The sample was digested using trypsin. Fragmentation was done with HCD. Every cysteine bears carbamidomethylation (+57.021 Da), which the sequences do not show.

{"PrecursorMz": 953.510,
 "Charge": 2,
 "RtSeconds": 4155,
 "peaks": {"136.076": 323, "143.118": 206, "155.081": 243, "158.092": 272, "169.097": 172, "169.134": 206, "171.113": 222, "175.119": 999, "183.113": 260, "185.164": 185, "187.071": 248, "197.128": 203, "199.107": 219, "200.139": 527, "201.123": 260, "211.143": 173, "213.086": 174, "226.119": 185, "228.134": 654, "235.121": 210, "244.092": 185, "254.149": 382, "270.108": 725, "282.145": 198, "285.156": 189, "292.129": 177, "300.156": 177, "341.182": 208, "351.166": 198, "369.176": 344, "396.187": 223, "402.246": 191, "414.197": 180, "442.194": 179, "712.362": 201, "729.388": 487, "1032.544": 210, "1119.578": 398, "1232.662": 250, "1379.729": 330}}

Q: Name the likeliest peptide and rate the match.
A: EGINIFLSGFVPTENLR
Reliability: near certain, 99%
Not ruled out: none in contention

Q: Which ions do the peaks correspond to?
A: 175.119 [y_1], 402.246 [y_3], 729.388 [y_6], 1032.544 [y_9], 1119.578 [y_10], 1232.662 [y_11], 1379.729 [y_12], 187.071 [b_2], 300.156 [b_3], 414.197 [b_4], 158.092 [y_1-NH3], 712.362 [y_6-NH3], 282.145 [b_3-H2O], 396.187 [b_4-H2O], 285.156 [internal GIN], 292.129 [internal SGF], 442.194 [internal PTEN]

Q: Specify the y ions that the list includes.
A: y1, y3, y6, y9, y10, y11 and y12.

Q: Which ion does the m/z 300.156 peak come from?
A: You are looking at b_3 at m/z 300.156, which corresponds to the first 3 residues (EGI), charge 1+.

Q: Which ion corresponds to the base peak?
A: The signal at m/z 175.119 is annotated y_1: the last residue (R), charge 1+.

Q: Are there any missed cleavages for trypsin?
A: The peptide contains none.